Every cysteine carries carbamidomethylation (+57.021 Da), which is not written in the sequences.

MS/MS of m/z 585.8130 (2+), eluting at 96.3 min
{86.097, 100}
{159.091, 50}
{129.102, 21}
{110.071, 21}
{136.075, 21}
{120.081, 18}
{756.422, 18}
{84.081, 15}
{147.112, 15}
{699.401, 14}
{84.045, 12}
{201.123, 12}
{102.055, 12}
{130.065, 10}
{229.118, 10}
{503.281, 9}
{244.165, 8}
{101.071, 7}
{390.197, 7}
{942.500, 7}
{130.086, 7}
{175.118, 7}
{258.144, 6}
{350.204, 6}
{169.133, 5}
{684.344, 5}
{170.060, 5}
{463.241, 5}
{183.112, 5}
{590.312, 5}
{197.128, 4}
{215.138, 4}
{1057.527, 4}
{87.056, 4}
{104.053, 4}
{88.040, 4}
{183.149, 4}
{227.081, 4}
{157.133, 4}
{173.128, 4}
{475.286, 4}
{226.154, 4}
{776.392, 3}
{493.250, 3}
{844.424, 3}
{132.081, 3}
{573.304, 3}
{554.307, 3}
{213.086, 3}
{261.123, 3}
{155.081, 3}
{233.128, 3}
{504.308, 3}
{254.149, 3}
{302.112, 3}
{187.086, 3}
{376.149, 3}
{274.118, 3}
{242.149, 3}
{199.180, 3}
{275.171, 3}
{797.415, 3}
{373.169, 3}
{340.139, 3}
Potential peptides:
1. IDWGPVLNEK: 99%
Elemental formula: C54H83N13O16; Calculated monoisotopic mass: 1169.6081 Da; Matched intensity: 65%; From protein: Envoplakin a (evpla, A0A671YGU6); Protein positions: 134-143; Precursor neutral mass: 1169.611 Da; Order not shown by the fragments: P5-V6, N8-E9
Fragment matches: Imm-E-H2O (84.045), Imm-K-NH3 (84.081), Imm-L/I (86.097), Imm-N (87.056), Imm-D (88.040), Imm-E (102.055), y1-H2O (129.102), y1-NH3 (130.086), y1 (147.112), internal-GP (155.081), Imm-W (159.091), internal-PV-CO (169.133), internal-PV (197.128), a2 (201.123), b2 (229.118), internal-GPV (254.149), y2-H2O (258.144), internal-DW-CO (274.118), internal-DW (302.112), y6 2+ (350.204), y3-NH3 (373.169), y3 (390.197), y8-NH3 2+ (463.241), y4 (503.281), y6 (699.401), y7 (756.422), y8 (942.500), y9 (1057.527)

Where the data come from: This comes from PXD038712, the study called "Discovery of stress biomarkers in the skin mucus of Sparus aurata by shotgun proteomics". Sample organism: Sparus aurata. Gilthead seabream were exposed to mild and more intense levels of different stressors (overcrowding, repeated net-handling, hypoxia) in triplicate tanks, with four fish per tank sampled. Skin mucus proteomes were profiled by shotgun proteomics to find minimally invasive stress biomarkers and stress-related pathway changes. Experimental condition: material: skin mucus; treatment: hypoxia. The digesting enzyme was trypsin. Measured on Q Exactive.